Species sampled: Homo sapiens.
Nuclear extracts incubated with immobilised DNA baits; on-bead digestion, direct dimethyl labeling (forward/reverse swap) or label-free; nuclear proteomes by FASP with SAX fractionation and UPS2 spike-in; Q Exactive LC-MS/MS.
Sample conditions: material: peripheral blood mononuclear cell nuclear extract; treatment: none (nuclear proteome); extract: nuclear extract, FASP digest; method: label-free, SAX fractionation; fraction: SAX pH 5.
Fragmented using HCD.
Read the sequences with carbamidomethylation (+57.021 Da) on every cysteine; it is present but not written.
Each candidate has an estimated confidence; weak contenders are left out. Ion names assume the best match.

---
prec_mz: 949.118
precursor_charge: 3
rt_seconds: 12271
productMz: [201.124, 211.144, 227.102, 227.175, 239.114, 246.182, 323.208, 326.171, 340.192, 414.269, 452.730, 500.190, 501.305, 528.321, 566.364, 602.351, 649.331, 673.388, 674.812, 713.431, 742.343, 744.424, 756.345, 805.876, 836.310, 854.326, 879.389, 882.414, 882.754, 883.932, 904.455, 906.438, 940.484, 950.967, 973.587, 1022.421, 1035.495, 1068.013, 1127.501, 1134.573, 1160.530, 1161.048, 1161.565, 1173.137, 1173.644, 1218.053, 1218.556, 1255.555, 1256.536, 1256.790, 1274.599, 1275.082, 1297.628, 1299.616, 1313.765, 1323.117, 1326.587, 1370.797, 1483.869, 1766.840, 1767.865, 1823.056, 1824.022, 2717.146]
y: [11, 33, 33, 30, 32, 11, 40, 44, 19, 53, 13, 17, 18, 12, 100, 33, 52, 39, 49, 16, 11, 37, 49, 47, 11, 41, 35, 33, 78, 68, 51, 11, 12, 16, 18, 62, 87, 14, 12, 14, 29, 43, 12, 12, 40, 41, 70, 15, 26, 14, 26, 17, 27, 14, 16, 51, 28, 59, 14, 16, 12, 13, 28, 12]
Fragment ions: [(246.18, "y2"), (414.27, "y4"), (501.31, "y5"), (602.35, "y6"), (673.39, "y7"), (744.42, "y8"), (904.46, "y9"), (452.73, "y9²⁺"), (1035.50, "y10"), (1134.57, "y11"), (1297.63, "y12"), (1766.84, "y16"), (883.93, "y16²⁺"), (1160.53, "y21²⁺"), (1218.05, "y22²⁺"), (1274.60, "y23²⁺"), (1323.12, "y24²⁺"), (882.41, "y24³⁺"), (201.12, "b2"), (326.17, "internal-PLD"), (882.75, "y24³⁺ iso1"), (1218.56, "y22²⁺ iso1")]
Match: SLPLDGETEHPPFQYVMCAATSPAVK
Probability correct: 90%
Modified residues: only the fixed ones
Monoisotopic mass: 2844.3463 Da
Intensity explained: 43%
Precursor neutral mass: 2844.332 Da